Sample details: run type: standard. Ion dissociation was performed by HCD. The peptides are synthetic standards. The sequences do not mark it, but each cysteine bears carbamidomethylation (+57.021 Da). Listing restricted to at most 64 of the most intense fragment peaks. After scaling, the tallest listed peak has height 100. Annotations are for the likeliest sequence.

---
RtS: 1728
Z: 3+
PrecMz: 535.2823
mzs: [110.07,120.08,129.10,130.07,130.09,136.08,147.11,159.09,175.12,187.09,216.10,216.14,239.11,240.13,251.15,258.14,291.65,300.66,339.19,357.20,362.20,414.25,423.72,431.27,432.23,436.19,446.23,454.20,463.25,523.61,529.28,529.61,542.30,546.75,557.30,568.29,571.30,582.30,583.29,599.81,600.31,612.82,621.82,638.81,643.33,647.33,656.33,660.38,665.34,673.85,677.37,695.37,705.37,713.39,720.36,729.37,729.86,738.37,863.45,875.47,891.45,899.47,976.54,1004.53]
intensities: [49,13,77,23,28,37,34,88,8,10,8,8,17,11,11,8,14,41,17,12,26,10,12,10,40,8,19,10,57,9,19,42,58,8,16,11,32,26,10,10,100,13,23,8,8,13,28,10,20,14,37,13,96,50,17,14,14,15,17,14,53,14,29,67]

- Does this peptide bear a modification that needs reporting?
  No reportable modification.

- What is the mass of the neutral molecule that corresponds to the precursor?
  1602.825 Da, which is the difference m/z − 1.00728 multiplied by 3.

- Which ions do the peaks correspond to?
  600.31: y5, 705.37: b6, 159.09: Imm-W, 129.10: y1-H2O, 1004.53: b8, 542.30: b5, 463.25: y4, 891.45: b7, 713.39: y6, 110.07: Imm-H, 529.61: precursor-NH3+++, 300.66: y5++, 136.08: Imm-Y, 677.37: a6, 147.11: y1, 571.30: b9++, 976.54: a8, 656.33: b11-H2O++, 130.09: y1-NH3, 362.20: y3, 582.30: y5-H2O, 621.82: b10++, 665.34: b11++, 529.28: precursor-H2O+++, 446.23: b7++, 863.45: a7, 720.36: b12-H2O++, 239.11: int(HT), 291.65: y5-H2O++, 899.47: y7, 729.86: b12++ isotope, 729.37: b12++, 612.82: b10-H2O++, 357.20: y6++, 251.15: int(LH), 414.25: b4, 454.20: int(HTSQ), 258.14: y2-NH3, 216.10: int(SQ)

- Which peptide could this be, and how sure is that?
  GSRLQYWLHTSQK [99%]

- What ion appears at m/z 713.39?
  m/z 713.39 is y6: the last 6 residues (LHTSQK), charge 1+.

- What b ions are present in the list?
  b4, b5, b6, b7, b8, b9, b10, b11 and b12.